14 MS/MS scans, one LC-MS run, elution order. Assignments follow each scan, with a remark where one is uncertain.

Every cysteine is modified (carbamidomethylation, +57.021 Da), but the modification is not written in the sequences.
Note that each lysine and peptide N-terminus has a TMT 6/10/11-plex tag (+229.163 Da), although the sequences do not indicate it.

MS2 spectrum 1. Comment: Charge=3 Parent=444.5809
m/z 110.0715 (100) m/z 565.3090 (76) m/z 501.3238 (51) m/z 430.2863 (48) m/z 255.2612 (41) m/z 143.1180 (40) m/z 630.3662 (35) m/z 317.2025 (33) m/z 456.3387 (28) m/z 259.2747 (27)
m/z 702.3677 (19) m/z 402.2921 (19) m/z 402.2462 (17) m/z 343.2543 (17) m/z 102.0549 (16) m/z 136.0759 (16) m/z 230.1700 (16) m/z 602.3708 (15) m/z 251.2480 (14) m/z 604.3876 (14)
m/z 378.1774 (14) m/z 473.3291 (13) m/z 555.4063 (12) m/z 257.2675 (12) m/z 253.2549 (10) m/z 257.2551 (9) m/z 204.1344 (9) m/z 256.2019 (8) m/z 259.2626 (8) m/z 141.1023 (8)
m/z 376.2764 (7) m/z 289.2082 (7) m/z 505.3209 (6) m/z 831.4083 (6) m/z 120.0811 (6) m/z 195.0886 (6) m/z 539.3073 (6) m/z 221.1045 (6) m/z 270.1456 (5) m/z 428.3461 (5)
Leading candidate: SLAEHGLRGY (prob. 0.99)
Molecular formula: C56[13C]4H95N16[15N]O17; Theoretical neutral mass: 1330.7196 Da; Precursor error: +0.9 ppm; Bonds covered: 5 of 9; Protein's organism: Mytilus galloprovincialis
Explained peaks:
110.0715: Imm-H
565.3090: y_5
501.3238: b_3
430.2863: b_2
630.3662: b_4
317.2025: b_1
702.3677: y_6
402.2921: a_2
102.0549: Imm-E
136.0759: Imm-Y
230.1700: intact tag
602.3708: a_4
378.1774: y_3-NH3
473.3291: a_3
289.2082: a_1
831.4083: y_7
195.0886: internal HG

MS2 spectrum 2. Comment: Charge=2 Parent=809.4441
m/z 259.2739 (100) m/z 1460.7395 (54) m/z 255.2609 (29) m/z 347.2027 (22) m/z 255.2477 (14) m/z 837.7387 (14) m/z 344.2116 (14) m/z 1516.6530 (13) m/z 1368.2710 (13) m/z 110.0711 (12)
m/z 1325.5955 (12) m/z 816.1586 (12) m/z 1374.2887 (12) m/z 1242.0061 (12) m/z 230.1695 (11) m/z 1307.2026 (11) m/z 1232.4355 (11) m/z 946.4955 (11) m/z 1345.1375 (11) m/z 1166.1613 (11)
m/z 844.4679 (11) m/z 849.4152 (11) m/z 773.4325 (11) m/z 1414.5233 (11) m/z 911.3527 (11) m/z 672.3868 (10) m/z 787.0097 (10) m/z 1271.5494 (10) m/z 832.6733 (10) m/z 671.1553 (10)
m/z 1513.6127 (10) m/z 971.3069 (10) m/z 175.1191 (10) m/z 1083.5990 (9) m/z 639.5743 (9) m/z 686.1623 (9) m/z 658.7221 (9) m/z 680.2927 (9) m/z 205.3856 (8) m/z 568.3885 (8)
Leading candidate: GGITNTAQAIDTAR (prob. 0.90)
Molecular formula: C64[13C]4H117N20[15N]O24; Theoretical neutral mass: 1616.8685 Da; Precursor error: +3.2 ppm; Bonds covered: 6 of 13; Protein's organism: Mytilus galloprovincialis
Explained peaks:
347.2027: y_3
344.2116: b_2
230.1695: intact tag
946.4955: y_9
844.4679: b_7
773.4325: b_6
672.3868: b_5
175.1191: y_1

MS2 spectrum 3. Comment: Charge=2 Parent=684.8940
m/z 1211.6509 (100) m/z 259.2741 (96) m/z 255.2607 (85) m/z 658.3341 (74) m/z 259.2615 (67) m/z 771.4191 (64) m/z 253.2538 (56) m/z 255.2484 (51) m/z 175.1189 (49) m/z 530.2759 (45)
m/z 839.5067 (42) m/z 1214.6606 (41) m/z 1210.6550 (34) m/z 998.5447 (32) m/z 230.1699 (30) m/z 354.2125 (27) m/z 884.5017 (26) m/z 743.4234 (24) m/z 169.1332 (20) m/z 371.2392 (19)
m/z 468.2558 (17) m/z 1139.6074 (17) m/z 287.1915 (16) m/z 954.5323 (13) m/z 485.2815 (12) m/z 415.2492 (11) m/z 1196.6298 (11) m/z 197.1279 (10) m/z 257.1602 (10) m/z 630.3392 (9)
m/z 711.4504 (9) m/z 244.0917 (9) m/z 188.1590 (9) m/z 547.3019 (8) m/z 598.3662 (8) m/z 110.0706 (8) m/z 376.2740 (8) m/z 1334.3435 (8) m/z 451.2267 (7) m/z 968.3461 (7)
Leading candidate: GQDQLINPVR (prob. 0.99)
Molecular formula: C56[13C]4H102N17[15N]O18; Theoretical neutral mass: 1367.7724 Da; Precursor error: +0.8 ppm; Bonds covered: 8 of 9; Protein's organism: Mytilus galloprovincialis
Explained peaks:
658.3341: b_4
771.4191: b_5
175.1189: y_1
530.2759: b_3
839.5067: y_7
998.5447: b_7
230.1699: intact tag
354.2125: y_3-NH3
884.5017: b_6
743.4234: a_5
371.2392: y_3
468.2558: y_4-NH3
287.1915: b_1
954.5323: y_8
485.2815: y_4
415.2492: b_2
257.1602: y_2-NH3
630.3392: a_4
711.4504: y_6
598.3662: y_5

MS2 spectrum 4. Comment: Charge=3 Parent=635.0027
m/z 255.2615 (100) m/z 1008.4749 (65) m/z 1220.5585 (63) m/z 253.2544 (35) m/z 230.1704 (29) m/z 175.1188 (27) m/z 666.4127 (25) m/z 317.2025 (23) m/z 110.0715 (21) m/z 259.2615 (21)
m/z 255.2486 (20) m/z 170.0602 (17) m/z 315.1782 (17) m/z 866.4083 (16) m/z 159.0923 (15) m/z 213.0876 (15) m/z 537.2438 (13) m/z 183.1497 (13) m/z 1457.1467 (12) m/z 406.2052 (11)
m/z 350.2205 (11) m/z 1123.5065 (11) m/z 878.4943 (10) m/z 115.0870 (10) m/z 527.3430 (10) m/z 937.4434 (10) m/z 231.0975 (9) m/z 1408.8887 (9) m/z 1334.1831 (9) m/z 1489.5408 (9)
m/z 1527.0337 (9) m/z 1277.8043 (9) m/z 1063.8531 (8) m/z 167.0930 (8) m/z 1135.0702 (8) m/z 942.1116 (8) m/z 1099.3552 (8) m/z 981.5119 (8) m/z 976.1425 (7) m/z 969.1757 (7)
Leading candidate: SPIRPDAATEVMSGSR (prob. 0.99)
Molecular formula: C76[13C]4H136N23[15N]O27S; Theoretical neutral mass: 1901.9832 Da; Precursor error: +1.6 ppm; Bonds covered: 10 of 15; Protein's organism: Mytilus galloprovincialis
Explained peaks:
1008.4749: y_10
1220.5585: y_12
230.1704: intact tag
175.1188: y_1
666.4127: b_4-NH3
317.2025: b_1
866.4083: y_8
537.2438: y_5
406.2052: y_4
1123.5065: y_11
878.4943: b_6-NH3
527.3430: b_3
937.4434: y_9

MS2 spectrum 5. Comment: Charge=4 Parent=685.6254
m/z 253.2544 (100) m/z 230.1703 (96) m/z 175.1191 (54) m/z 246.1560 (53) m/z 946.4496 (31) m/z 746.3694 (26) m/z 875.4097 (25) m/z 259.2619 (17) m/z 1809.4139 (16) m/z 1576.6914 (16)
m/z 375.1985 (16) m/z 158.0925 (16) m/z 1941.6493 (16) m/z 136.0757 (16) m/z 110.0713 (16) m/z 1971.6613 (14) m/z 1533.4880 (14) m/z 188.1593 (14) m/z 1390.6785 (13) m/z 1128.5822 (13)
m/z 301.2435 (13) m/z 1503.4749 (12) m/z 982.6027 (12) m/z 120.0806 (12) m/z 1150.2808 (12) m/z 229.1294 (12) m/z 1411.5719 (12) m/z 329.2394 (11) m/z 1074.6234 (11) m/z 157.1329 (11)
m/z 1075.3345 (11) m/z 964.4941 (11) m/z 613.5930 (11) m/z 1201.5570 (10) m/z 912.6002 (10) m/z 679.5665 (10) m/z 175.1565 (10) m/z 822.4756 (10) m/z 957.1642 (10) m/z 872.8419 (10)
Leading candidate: VKYESEGANKAEELEEAR (prob. 0.90)
Molecular formula: C110[13C]12H198N27[15N]3O40; Theoretical neutral mass: 2738.4695 Da; Precursor error: +1.1 ppm; Bonds covered: 7 of 17
Explained peaks:
230.1703: intact tag
175.1191: y_1
246.1560: y_2
946.4496: y_8
746.3694: y_6
875.4097: y_7
375.1985: y_3
158.0925: y_1-NH3
136.0757: Imm-Y
301.2435: a_1
229.1294: y_2-NH3
329.2394: b_1

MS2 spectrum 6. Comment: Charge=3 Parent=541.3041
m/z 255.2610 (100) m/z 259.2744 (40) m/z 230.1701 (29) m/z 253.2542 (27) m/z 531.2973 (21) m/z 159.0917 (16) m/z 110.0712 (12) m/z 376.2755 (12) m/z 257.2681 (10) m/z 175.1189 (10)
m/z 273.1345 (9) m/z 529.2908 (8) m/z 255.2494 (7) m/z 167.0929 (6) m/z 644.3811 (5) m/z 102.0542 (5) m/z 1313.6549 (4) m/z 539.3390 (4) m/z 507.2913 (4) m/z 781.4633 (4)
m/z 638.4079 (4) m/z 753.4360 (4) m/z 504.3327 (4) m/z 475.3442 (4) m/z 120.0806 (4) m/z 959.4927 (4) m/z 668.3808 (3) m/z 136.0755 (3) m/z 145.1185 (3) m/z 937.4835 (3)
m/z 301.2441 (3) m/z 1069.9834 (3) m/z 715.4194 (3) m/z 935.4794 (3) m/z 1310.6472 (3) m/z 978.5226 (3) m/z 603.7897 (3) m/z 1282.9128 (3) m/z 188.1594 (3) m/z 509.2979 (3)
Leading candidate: VSDLAEDMKR (prob. 0.90)
Molecular formula: C63[13C]8H122N16[15N]2O22S; Theoretical neutral mass: 1620.8911 Da; Precursor error: -0.4 ppm; Bonds covered: 5 of 9; Protein's organism: Mytilus galloprovincialis
Explained peaks:
230.1701: intact tag
531.2973: b_3
175.1189: y_1
644.3811: b_4
102.0542: Imm-E
959.4927: b_7
301.2441: a_1
715.4194: b_5
978.5226: y_6

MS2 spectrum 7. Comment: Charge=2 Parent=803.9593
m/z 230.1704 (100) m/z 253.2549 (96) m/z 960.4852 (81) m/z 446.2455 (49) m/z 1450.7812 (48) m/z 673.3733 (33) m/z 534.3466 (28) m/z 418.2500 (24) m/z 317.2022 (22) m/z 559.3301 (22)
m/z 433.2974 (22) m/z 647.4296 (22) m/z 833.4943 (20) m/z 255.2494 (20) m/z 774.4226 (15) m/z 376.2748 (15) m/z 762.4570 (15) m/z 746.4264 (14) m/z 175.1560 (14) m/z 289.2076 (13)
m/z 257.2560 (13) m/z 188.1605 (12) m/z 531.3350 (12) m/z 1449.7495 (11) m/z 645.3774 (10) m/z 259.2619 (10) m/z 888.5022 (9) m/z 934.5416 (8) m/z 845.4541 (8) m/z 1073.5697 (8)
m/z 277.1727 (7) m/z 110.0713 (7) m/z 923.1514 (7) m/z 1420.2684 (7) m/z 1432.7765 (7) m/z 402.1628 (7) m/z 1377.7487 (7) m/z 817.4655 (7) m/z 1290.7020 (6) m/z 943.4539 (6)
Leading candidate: SELNTADITGK (prob. 0.99)
Molecular formula: C63[13C]8H121N15[15N]2O24; Theoretical neutral mass: 1605.8979 Da; Precursor error: +3.8 ppm; Bonds covered: 10 of 10; Protein's organism: Mytilus galloprovincialis
Explained peaks:
230.1704: intact tag
960.4852: b_7
446.2455: b_2
673.3733: b_4
534.3466: y_3
418.2500: a_2
317.2022: b_1
559.3301: b_3
433.2974: y_2
647.4296: y_4
833.4943: y_6
774.4226: b_5
376.2748: y_1
762.4570: y_5
746.4264: a_5
289.2076: a_1
531.3350: a_3
645.3774: a_4
934.5416: y_7
845.4541: b_6
1073.5697: b_8
402.1628: internal NTAD
817.4655: a_6
1290.7020: y_10
943.4539: b_7-NH3

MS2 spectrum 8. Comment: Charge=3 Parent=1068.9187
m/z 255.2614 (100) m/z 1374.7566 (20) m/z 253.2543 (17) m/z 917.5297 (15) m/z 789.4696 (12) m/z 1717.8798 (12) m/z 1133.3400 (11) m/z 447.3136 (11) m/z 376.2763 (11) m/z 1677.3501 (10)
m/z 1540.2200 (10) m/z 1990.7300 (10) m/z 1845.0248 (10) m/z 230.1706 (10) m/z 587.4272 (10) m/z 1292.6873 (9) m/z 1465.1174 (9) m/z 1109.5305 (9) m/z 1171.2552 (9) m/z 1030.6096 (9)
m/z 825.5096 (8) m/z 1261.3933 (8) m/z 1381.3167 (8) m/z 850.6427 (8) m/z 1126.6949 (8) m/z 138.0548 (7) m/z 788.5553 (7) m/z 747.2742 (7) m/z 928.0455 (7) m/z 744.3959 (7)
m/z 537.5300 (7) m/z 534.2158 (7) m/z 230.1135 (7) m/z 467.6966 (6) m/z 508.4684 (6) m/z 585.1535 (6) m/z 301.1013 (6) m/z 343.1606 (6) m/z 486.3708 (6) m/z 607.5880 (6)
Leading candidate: KSIQTENDLDNTQTQLQDVQAK (prob. 0.90)
Molecular formula: C127[13C]12H233N34[15N]3O48; Theoretical neutral mass: 3203.7242 Da; Precursor error: +3.1 ppm; Bonds covered: 8 of 21
Explained peaks:
1374.7566: b_8
917.5297: y_6
789.4696: y_5
1717.8798: y_13
447.3136: y_2
376.2763: y_1
230.1706: intact tag
587.4272: b_1
1030.6096: y_7
343.1606: internal NDL

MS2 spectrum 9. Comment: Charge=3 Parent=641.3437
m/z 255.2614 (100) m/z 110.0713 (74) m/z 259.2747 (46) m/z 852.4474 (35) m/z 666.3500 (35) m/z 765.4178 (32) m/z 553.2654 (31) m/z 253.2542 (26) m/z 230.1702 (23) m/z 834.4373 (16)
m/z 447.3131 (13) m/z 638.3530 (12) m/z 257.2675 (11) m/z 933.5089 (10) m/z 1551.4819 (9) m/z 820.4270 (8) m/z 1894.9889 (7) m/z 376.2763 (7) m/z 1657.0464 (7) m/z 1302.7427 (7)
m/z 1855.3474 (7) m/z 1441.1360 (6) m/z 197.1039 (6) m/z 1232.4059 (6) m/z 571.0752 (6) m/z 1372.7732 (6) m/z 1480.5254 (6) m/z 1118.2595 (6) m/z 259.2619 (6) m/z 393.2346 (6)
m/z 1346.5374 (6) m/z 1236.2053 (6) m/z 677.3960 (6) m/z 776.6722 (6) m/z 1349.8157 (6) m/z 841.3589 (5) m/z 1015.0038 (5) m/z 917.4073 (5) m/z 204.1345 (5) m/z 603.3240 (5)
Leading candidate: YCIVSHLEEDAK (prob. 0.99)
Molecular formula: C79[13C]8H138N18[15N]2O26S; Theoretical neutral mass: 1921.0021 Da; Precursor error: +3.7 ppm; Bonds covered: 9 of 11; Protein's organism: Mytilus galloprovincialis
Explained peaks:
110.0713: Imm-H
852.4474: b_5
666.3500: b_3
765.4178: b_4
553.2654: b_2
230.1702: intact tag
834.4373: b_5-H2O
447.3131: y_2
638.3530: a_3
933.5089: y_6
820.4270: y_5
376.2763: y_1
393.2346: b_1

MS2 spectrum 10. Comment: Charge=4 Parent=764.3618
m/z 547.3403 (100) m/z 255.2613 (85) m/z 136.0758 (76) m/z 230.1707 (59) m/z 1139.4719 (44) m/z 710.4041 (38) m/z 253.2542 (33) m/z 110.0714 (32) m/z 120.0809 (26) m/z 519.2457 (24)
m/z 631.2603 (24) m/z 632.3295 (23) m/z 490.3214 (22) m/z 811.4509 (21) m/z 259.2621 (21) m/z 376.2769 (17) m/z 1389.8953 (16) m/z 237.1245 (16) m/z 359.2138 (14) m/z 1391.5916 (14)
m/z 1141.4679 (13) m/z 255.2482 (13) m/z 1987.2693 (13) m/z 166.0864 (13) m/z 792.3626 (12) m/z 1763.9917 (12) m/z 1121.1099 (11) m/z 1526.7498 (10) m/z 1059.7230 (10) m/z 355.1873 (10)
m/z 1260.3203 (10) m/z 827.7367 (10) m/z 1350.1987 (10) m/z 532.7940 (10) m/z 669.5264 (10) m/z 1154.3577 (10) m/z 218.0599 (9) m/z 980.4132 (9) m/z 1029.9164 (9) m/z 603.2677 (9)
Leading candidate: ECICTMDYRPVCGVDGTTYGNK (prob. 0.45) / ECLCTMDYRPVCGVDGTTYGNK (prob. 0.45)
Leucine and isoleucine cannot be told apart here.
Explained peaks (top candidate):
547.3403: y_3
136.0758: Imm-Y
230.1707: intact tag
1139.4719: b_7
710.4041: y_4
519.2457: b_2
632.3295: b_3
490.3214: y_2
811.4509: y_5
376.2769: y_1
359.2138: b_1
792.3626: b_4
218.0599: internal CG

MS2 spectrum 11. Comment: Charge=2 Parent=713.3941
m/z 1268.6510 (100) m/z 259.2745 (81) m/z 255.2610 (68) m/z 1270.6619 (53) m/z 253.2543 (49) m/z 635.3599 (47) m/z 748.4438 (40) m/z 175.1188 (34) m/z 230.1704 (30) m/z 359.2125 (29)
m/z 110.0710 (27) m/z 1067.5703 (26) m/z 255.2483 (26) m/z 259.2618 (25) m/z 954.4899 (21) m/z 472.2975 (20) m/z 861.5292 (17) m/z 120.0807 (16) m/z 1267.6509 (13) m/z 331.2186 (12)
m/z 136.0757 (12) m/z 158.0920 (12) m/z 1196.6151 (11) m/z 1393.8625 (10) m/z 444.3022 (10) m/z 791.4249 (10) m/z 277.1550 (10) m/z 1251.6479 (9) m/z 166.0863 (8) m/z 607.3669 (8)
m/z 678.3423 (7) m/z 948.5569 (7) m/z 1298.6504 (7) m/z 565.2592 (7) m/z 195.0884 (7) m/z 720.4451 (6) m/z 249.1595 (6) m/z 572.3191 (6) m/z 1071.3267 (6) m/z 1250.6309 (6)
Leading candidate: ELYILSSSER (prob. 0.99)
Molecular formula: C60[13C]4H105N14[15N]O21; Theoretical neutral mass: 1424.7714 Da; Precursor error: +1.6 ppm; Bonds covered: 7 of 9; Protein's organism: Mytilus galloprovincialis
Explained peaks:
635.3599: b_3
748.4438: b_4
175.1188: y_1
230.1704: intact tag
359.2125: b_1
1067.5703: y_9
954.4899: y_8
472.2975: b_2
861.5292: b_5
331.2186: a_1
136.0757: Imm-Y
158.0920: y_1-NH3
444.3022: a_2
791.4249: y_7
607.3669: a_3
678.3423: y_6
948.5569: b_6
565.2592: y_5
720.4451: a_4

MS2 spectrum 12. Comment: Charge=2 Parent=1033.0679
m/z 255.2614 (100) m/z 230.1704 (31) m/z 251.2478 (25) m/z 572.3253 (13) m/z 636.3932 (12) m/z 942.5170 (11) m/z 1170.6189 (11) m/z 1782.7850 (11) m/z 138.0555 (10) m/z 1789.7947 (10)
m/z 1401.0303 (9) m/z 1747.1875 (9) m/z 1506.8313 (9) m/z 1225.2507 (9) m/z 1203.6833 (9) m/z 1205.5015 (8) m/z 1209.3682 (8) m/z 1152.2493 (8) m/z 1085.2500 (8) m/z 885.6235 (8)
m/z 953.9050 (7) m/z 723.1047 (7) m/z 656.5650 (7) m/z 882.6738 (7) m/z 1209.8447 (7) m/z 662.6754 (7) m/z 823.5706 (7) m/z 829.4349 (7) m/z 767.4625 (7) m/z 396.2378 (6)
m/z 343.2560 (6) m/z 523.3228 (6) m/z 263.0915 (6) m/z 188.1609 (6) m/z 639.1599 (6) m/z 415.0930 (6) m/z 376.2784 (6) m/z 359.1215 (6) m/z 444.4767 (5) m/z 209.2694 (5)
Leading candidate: LNDEQLIDTASPYK (prob. 0.90)
Molecular formula: C86[13C]8H151N19[15N]2O30; Theoretical neutral mass: 2064.1145 Da; Precursor error: +3.3 ppm; Bonds covered: 7 of 13; Protein's organism: Mytilus galloprovincialis
Explained peaks:
230.1704: intact tag
572.3253: b_3
636.3932: y_3
942.5170: b_6
1170.6189: b_8
829.4349: b_5
343.2560: b_1
376.2784: y_1

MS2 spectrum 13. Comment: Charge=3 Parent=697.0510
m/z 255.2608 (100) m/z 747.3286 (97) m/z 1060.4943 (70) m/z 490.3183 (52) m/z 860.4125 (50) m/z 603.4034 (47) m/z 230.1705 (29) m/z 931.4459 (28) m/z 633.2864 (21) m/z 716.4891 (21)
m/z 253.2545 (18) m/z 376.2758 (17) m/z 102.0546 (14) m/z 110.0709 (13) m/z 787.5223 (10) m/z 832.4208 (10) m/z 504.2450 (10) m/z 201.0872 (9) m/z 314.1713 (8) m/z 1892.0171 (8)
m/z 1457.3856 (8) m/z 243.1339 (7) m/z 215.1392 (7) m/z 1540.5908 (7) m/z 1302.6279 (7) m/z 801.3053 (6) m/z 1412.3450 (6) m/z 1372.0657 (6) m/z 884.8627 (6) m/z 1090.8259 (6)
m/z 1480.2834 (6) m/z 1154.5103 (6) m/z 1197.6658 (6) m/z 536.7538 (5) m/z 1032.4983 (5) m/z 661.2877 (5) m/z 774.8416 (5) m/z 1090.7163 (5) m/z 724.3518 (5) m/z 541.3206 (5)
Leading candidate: NCENIAEIEAIINK (prob. 0.99)
Molecular formula: C84[13C]8H155N21[15N]2O29S; Theoretical neutral mass: 2088.1291 Da; Precursor error: +1.0 ppm; Bonds covered: 11 of 13; Protein's organism: Mytilus galloprovincialis
Explained peaks:
747.3286: b_4
1060.4943: b_7
490.3183: y_2
860.4125: b_5
603.4034: y_3
230.1705: intact tag
931.4459: b_6
633.2864: b_3
716.4891: y_4
376.2758: y_1
102.0546: Imm-E
787.5223: y_5
832.4208: a_5
504.2450: b_2
201.0872: internal AE
314.1713: internal IAE
243.1339: internal EI
215.1392: internal EI-CO
1302.6279: b_9
1032.4983: a_7

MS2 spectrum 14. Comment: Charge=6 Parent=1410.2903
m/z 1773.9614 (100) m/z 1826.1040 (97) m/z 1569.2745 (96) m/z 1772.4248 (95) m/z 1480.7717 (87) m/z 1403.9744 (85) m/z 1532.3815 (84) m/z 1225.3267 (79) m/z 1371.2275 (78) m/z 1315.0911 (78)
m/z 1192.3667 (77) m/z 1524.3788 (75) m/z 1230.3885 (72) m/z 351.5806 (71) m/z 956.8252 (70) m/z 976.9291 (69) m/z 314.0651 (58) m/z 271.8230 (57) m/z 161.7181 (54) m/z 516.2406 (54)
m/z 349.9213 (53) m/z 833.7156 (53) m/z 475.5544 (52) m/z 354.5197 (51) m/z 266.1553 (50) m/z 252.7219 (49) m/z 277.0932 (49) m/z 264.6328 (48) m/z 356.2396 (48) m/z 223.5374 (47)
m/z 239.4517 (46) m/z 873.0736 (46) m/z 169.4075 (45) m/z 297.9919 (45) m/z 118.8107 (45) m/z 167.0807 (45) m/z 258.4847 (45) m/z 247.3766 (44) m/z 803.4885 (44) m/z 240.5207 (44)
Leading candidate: unknown

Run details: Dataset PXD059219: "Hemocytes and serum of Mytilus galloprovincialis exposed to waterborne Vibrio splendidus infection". Species of origin: Mytilus galloprovincialis. Protein digestion was performed with trypsin. Data acquired on LTQ Orbitrap Elite.